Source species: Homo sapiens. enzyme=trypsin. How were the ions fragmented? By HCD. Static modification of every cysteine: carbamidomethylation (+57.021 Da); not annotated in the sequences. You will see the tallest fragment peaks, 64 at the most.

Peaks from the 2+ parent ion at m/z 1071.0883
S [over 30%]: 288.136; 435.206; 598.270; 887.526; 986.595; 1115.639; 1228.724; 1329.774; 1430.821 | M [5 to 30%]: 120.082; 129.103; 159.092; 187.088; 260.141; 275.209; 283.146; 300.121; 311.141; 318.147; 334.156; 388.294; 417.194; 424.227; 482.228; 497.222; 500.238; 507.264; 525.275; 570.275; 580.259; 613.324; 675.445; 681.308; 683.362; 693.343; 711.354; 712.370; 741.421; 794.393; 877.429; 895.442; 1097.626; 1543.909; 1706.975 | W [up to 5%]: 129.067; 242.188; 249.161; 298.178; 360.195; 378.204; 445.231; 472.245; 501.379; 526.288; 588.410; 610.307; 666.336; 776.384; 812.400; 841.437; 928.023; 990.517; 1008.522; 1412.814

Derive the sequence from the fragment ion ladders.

The precursor's neutral mass is 2140.162 Da, given m/z 1071.0883 and charge 2+.

y series, reading in from the C-terminus, initial value water plus a proton (19.018):
y2 275.209: +256.191 = a gap consistent with K + K
y3 388.294: +113.085 = L/I
y4 501.379: +113.085 = L/I
y5 588.410: +87.031 = S
y6 675.445: +87.035 = S
y8 887.526: +212.081 = a gap consistent with D + P
y9 986.595: +99.069 = V
y10 1115.639: +129.044 = E
y11 1228.724: +113.085 = L/I
y12 1329.774: +101.050 = T
y13 1430.821: +101.047 = T
y14 1543.909: +113.088 = L/I
y15 1706.975: +163.066 = Y
From the final y ion to the full peptide (MH+): 434.19 = a gap, not read here

b ladder, starting at 1.007 for a proton, read from the N-terminus:
b2 288.136: +287.129 = a gap consistent with M + R, or T + W
b3 435.206: +147.070 = F
b4 598.270: +163.064 = Y
b5 711.354: +113.084 = L/I
b6 812.400: +101.046 = T

Combined: [gap 287.129]FYLTTLEV[gap 212.081]SSLL[gap 256.191]. These steps give only the mass of each gap. Any L could be I.

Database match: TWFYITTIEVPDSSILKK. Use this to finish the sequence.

287.129: TW, 287.127 by calculation
212.081: PD, 212.080 by calculation
256.191: KK, 256.190 by calculation
Peptide mass: 2140.146 Da (calculated).

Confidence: very high
Assignments:
* 120.082 = immonium F
* 129.103 = y1-H2O
* 159.092 = immonium W
* 242.188 = internal LK
* 260.141 = a2
* 275.209 = y2
* 283.146 = internal FY-CO
* 288.136 = b2
* 300.121 = internal PDS
* 311.141 = internal FY
* 334.156 = internal WF
* 360.195 = internal YIT-H2O
* 378.204 = internal YIT
* 388.294 = y3
* 417.194 = b3-H2O
* 424.227 = internal FYI
* 435.206 = b3
* 445.231 = internal TTIE
* 497.222 = internal WFY
* 500.238 = internal PDSSI
* 501.379 = y4
* 525.275 = internal FYIT
* 570.275 = a4
* 580.259 = b4-H2O
* 588.410 = y5
* 598.270 = b4
* 610.307 = internal WFYI
* 613.324 = internal PDSSIL
* 675.445 = y6
* 683.362 = a5
* 693.343 = b5-H2O
* 711.354 = b5
* 794.393 = b6-H2O
* 812.400 = b6
* 887.526 = y8
* 895.442 = b7-H2O
* 986.595 = y9
* 1008.522 = b8-H2O
* 1097.626 = y10-H2O
* 1115.639 = y10
* 1228.724 = y11
* 1329.774 = y12
* 1412.814 = y13-H2O
* 1430.821 = y13
* 1543.909 = y14
* 1706.975 = y15